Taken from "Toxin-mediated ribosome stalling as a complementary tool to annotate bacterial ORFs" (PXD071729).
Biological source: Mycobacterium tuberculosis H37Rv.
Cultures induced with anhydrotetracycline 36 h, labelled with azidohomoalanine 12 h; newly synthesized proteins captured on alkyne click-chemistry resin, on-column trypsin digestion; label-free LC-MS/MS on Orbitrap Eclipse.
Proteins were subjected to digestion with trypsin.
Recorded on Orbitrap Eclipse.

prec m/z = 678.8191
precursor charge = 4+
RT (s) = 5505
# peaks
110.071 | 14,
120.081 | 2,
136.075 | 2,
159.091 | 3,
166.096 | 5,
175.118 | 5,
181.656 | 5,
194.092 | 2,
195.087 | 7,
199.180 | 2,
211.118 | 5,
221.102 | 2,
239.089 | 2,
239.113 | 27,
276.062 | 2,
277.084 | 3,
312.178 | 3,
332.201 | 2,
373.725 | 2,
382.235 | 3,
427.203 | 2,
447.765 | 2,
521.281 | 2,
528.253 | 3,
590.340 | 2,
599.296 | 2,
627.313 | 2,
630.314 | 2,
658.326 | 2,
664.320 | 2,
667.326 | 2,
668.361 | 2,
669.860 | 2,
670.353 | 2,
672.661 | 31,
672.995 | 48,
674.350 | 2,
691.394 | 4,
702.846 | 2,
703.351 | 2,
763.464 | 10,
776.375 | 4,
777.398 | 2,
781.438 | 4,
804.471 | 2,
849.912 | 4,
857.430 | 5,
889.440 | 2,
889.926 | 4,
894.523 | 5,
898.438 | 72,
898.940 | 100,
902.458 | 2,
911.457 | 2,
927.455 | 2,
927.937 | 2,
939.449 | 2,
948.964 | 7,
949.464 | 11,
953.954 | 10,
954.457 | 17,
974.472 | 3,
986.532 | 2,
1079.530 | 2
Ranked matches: {"VVQHNLLC[+57.0215]DWEDTQSM[+15.9949]IVTDHR": "fairly high"}
Modified residues: carbamidomethylation on C8 and oxidation on M16 | Monoisotopic mass: 2711.2432 Da | Error: +1.5 ppm | Explained intensity: 9% | Cleavages seen: 9 of 21 | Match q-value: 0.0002 | From protein: Mycothione reductase (mtr, P9WHH3) | Protein positions: 322-343 | Taxon: Mycobacterium tuberculosis | Precursor neutral mass: 2711.247 Da | Residues whose order the peaks leave open: V1-L6, C8-D9, W10-Q14, S15-I17
Peak identities: imm. H = 110.071, imm. W = 159.091, y1 = 175.118, y2 = 312.178, y3 = 427.203, y4 = 528.253, y5 = 627.313, b6 = 691.394, b7 = 804.471, y8 = 974.472, b9 = 1079.530